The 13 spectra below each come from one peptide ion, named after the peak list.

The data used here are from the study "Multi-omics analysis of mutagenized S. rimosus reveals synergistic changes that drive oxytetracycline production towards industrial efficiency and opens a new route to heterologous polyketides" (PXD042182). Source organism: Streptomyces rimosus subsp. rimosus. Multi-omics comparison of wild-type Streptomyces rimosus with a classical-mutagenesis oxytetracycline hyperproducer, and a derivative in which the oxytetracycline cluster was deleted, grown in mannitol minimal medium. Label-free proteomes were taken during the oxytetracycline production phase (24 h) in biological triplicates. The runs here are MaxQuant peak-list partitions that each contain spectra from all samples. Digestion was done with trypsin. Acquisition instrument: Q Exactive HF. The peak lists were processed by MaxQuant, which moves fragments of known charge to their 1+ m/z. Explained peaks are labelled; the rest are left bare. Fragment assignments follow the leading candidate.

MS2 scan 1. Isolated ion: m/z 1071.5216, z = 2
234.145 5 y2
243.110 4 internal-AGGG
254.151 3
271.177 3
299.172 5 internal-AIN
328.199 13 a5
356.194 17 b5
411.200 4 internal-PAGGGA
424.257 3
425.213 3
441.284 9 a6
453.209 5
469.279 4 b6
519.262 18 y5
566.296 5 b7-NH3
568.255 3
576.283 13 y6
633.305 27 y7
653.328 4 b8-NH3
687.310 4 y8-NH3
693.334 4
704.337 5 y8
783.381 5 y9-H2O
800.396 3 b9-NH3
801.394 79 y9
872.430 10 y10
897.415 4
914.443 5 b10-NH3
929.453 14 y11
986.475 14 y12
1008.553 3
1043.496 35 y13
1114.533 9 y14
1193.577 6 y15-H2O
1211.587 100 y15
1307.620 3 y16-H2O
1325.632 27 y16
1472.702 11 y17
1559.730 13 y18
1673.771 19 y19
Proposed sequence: GLGGAINSFNPAGGGAPAGGPGMSK 99%
Precursor error: -1.7 ppm | Intensity explained: 94% | Cleavages seen: 17 of 24 | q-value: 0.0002 | Precursor neutral mass: 2141.029 Da | Residues whose order the peaks leave open: G1-A5, P21-M23, S24-K25

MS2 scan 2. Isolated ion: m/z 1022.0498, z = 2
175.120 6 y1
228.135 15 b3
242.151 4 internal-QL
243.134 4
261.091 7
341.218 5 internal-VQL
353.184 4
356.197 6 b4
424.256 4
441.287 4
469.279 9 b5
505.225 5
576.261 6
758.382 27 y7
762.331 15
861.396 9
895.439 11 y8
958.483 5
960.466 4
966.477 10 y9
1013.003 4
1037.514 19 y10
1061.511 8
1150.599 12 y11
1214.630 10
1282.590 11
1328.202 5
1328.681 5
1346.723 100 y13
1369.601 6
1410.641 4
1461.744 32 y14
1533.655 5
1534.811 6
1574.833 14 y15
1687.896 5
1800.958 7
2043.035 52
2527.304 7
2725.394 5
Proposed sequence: GAVQLLDPVIAAHPENTAAR 99%
Precursor error: -2.9 ppm | Intensity explained: 57% | Cleavages seen: 11 of 19 | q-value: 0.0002 | Precursor neutral mass: 2042.085 Da | Residues whose order the peaks leave open: G1-V3, P8-V9, P14-A19

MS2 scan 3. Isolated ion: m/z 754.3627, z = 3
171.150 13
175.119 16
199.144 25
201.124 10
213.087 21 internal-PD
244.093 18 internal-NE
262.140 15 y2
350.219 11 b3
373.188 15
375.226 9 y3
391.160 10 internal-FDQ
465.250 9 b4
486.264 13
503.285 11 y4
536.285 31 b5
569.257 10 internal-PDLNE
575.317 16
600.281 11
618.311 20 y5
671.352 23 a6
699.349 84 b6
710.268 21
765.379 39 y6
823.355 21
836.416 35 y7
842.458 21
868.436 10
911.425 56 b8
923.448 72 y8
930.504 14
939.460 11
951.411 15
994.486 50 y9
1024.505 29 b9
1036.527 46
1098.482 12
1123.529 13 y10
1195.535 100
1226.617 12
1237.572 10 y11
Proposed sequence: VLHDAYPDLNEASAFDQIDK 99%
Precursor error: +0.7 ppm | Intensity explained: 59% | Cleavages seen: 15 of 19 | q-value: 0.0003 | Precursor neutral mass: 2260.066 Da | Residues whose order the peaks leave open: V1-H3, P7-D8, D19-K20

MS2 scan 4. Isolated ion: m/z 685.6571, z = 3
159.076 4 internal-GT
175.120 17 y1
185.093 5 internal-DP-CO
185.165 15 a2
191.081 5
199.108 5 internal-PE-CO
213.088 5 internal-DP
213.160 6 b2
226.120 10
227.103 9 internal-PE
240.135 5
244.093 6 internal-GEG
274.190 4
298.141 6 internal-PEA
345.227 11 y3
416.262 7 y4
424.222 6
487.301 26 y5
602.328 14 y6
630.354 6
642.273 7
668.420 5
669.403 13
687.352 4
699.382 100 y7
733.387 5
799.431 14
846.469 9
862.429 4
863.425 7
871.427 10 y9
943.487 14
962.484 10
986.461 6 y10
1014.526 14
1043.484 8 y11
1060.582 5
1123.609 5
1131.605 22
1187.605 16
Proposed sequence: LVPEAGTGEGTGDGDPDAAGIR 90%
Precursor error: -2.8 ppm | Intensity explained: 58% | Cleavages seen: 10 of 21 | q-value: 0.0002 | Precursor neutral mass: 2053.949 Da | Residues whose order the peaks leave open: L1-V2, P3-T11, G14-D15, G20-I21

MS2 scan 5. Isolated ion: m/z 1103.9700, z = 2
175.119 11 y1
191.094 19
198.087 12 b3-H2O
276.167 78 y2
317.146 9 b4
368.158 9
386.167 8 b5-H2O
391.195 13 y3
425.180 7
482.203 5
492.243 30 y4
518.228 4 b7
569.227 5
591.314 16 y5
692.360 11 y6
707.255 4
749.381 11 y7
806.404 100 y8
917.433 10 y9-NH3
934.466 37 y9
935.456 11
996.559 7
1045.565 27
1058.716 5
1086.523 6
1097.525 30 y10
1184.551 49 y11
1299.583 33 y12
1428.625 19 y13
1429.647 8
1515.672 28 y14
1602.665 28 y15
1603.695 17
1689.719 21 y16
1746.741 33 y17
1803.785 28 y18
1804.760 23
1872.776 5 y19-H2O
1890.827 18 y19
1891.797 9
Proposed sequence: GSATSGGSSSEDSYQGGTVTDTR 99%
Precursor error: -0.2 ppm | Intensity explained: 80% | Cleavages seen: 19 of 22 | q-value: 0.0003 | Precursor neutral mass: 2205.925 Da | Residues whose order the peaks leave open: G1-T4

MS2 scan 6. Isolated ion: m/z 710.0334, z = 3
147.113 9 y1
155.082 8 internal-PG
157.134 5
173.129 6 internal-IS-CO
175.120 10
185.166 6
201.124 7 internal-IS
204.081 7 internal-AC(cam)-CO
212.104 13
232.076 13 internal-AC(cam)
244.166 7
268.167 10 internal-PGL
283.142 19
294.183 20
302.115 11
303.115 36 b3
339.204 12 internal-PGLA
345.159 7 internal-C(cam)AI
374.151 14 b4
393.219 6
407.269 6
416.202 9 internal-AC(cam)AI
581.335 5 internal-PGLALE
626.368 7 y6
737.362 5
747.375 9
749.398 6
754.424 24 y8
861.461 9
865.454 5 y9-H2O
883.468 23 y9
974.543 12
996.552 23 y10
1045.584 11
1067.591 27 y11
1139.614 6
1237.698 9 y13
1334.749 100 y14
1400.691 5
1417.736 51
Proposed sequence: AAC(cam)AISGYPGLALEGAGHTALK 98%
Precursor error: +0.0 ppm | Intensity explained: 62% | Cleavages seen: 10 of 21 | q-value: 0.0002 | Precursor neutral mass: 2127.078 Da | Residues whose order the peaks leave open: A1-C3, I5-Y8, G10-L11, G15-A16, G17-L21

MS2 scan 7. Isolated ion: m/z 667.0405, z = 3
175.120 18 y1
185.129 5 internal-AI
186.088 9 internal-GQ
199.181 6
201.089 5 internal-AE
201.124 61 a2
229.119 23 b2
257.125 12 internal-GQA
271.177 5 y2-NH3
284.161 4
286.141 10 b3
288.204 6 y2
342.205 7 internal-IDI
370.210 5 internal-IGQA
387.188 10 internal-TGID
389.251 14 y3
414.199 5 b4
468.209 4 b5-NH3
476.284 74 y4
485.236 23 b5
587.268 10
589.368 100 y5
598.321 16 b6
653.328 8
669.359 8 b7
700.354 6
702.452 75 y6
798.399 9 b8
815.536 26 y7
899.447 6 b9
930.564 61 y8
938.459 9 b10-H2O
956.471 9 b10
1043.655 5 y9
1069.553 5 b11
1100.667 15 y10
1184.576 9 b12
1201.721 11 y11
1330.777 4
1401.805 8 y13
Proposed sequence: DIGQAIAETGIDILLSTLR 99%
Precursor error: -0.0 ppm | Intensity explained: 95% | Cleavages seen: 17 of 18 | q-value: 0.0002 | Precursor neutral mass: 1998.100 Da | Residues whose order the peaks leave open: D1-I2

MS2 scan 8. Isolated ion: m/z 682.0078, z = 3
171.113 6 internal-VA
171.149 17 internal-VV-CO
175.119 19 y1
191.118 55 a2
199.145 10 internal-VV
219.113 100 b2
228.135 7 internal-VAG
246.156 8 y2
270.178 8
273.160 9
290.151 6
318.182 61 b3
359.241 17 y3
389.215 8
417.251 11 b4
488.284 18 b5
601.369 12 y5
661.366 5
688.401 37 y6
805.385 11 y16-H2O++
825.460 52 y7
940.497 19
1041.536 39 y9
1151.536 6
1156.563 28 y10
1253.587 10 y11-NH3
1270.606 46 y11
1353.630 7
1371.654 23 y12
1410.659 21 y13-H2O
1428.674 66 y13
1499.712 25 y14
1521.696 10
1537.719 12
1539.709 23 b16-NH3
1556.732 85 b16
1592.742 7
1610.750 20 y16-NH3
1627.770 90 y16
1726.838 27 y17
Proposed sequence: AFVVAGAGTNDTDHSLELAR 99%
Precursor error: -0.3 ppm | Intensity explained: 91% | Cleavages seen: 17 of 19 | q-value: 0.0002 | Precursor neutral mass: 2043.002 Da | Residues whose order the peaks leave open: A1-F2, T12-D13

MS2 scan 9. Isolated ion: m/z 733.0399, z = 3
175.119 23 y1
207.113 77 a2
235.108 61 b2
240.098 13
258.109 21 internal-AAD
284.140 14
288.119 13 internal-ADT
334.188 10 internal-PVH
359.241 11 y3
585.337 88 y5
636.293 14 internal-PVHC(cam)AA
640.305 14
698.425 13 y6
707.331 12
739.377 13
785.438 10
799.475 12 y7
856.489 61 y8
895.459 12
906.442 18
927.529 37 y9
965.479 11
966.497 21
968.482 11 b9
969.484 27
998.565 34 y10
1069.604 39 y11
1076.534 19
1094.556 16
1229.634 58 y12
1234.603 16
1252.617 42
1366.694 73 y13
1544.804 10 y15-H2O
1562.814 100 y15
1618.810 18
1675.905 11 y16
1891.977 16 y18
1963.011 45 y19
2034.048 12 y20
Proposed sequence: YAADTLPVHC(cam)AAAGTLPELAR 99%
Precursor error: -0.8 ppm | Intensity explained: 76% | Cleavages seen: 16 of 20 | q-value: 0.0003 | Precursor neutral mass: 2196.098 Da | Residues whose order the peaks leave open: D4-T5, P7-V8, P17-E18, L19-A20

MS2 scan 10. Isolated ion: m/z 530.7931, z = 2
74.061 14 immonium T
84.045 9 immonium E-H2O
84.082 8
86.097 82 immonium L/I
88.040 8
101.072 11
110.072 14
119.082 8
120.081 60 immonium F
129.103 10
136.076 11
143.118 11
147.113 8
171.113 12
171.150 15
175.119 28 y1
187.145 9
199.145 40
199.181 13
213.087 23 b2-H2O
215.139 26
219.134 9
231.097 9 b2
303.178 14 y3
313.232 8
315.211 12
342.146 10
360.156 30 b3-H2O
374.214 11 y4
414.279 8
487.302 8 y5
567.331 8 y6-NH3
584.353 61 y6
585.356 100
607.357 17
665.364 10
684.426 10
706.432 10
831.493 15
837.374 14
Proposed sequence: ETFVPLAGAR 99%
Precursor error: +0.3 ppm | Intensity explained: 46% | Cleavages seen: 6 of 9 | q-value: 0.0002 | Precursor neutral mass: 1059.572 Da | Residues whose order the peaks leave open: E1-T2, F3-V4, G8-A9

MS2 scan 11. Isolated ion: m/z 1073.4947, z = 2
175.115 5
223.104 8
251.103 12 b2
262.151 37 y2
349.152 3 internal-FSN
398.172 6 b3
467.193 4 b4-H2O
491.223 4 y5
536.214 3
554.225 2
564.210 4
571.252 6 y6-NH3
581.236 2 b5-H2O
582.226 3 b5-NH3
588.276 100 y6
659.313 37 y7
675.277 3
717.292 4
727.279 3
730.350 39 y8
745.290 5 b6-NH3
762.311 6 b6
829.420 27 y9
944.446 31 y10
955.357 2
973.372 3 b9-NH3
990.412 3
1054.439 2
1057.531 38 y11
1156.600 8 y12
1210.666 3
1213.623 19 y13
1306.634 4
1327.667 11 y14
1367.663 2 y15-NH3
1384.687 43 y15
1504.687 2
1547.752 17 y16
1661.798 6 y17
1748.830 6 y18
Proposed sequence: SYFSNYGNGVIDVAAPGGDSR 99%
Precursor error: -0.7 ppm | Intensity explained: 91% | Cleavages seen: 16 of 20 | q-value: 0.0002 | Precursor neutral mass: 2144.975 Da | Residues whose order the peaks leave open: S1-Y2, G17-D19, S20-R21

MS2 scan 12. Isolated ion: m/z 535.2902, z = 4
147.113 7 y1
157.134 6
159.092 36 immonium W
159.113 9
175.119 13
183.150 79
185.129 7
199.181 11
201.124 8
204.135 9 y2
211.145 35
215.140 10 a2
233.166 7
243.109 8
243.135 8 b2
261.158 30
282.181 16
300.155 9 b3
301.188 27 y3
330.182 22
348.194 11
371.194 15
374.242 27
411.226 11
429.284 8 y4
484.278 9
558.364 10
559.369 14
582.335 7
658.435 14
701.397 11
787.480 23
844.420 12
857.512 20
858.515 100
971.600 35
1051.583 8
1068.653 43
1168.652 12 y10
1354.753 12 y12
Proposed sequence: LEGGQLWSVVEFQHVKPGK 90%
Precursor error: -0.2 ppm | Intensity explained: 18% | Cleavages seen: 8 of 18 | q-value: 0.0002 | Precursor neutral mass: 2137.132 Da | Residues whose order the peaks leave open: L1-E2, G4-W7, S8-V9, V10-V15

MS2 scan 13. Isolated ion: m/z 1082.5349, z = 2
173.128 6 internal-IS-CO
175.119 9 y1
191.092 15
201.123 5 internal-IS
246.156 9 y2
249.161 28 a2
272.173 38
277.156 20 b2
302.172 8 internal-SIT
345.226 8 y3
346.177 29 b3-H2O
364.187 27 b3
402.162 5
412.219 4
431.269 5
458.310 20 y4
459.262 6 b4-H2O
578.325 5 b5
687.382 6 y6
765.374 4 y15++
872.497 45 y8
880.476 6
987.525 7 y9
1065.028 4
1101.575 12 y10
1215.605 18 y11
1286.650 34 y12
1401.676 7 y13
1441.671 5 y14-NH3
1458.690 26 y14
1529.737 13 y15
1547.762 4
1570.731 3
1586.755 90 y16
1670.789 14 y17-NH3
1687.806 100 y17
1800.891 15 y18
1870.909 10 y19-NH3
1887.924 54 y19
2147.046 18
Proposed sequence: YISITGAGDANNDGKNDLVAR 99%
Precursor error: -0.2 ppm | Intensity explained: 86% | Cleavages seen: 17 of 20 | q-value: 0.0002 | Precursor neutral mass: 2163.055 Da | Residues whose order the peaks leave open: Y1-I2, G14-K15, N16-D17